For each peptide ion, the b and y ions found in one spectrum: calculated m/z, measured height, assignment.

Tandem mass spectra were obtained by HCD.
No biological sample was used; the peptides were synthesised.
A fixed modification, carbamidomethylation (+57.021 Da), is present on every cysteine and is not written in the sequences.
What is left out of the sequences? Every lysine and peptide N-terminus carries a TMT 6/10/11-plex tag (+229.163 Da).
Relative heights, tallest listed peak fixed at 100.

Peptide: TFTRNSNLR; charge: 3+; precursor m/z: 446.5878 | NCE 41
175.119 100 y1
288.203 17 y2
331.218 65 b1
368.221 6 b4++
402.246 8 y3
425.243 7 b5++
468.759 5 b6++
478.286 38 b2
489.278 38 y4
504.273 7 y8++
525.780 36 b7++
579.334 22 b3
603.321 46 y5

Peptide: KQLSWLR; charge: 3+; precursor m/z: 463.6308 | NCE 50
175.119 100 y1
288.203 12 y2
294.218 23 b1++
358.247 54 b2++
414.789 18 b3++
458.305 12 b4++
474.282 8 y3
561.314 8 y4
587.428 8 b1
674.398 6 y5
715.487 8 b2
802.457 6 y6
828.571 2 b3

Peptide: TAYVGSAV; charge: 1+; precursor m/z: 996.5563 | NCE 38
189.123 2 y2
331.218 50 b1
402.255 98 b2
565.318 100 b3
664.387 24 b4
721.408 17 b5
808.440 12 b6
879.477 3 b7